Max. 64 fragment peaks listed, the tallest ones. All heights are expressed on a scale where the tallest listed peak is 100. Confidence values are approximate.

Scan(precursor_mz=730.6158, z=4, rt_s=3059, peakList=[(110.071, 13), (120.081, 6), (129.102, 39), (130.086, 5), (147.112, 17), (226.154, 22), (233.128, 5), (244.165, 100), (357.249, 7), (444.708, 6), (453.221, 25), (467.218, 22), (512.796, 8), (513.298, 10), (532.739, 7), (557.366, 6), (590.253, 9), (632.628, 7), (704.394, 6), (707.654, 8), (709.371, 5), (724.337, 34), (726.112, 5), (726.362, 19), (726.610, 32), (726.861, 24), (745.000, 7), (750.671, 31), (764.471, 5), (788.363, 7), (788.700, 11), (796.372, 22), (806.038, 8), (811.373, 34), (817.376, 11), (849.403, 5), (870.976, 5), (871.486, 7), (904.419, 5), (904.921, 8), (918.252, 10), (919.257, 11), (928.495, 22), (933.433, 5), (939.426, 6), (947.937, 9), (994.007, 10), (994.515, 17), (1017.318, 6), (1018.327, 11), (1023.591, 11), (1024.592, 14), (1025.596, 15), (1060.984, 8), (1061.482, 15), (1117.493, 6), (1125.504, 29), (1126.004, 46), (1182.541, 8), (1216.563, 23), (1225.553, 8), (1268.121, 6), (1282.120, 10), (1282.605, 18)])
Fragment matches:
147.11,y1 +K
244.17,y2 +P
357.25,y3 +L
557.37,y5 +SL
513.30,y9++
870.98,y15++
928.50,y16++ +D
994.01,y17++ +M
796.37,b6
933.43,b7 +H
467.22,b7++
532.74,b8++ +M
590.25,b9++ +D
904.42,b14++
947.94,b15++ +S
1060.98,b17++ +PE
707.65,b17+++
1125.50,b18++ +E
750.67,b18+++
788.36,b19+++ +I
1225.55,b20++ +S
817.38,b20+++
129.10,y1-H2O
130.09,y1-NH3
226.15,y2-H2O
939.43,b15-NH3++
1216.56,b20-H2O++
726.11,prec-H2O++++
726.36,prec-NH3++++
110.07,imm H
120.08,imm F
726.61,prec-NH3++++ iso1
726.86,prec-NH3++++ iso2
788.70,b19+++ iso1
904.92,b14++ iso1
994.52,y17++ iso1
1061.48,b17++ iso1
1126.00,b18++ iso1
Best hit: YRFQSNHMDMVRIESPEEISLLPK - almost certain
PTMs: none; Monoisotopic mass: 2918.4419 Da; Error: -2.7 ppm; Explained intensity: 69%; Bonds covered: 13 of 23; Species: Homo sapiens; Observed mass: 2918.434 Da; Order not fixed by the main ion series: Y1-N6, M10-E14, P16-E17

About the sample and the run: Sampled organism(s): Homo sapiens. Digestion protease: trypsin. The peptide ions were fragmented by HCD.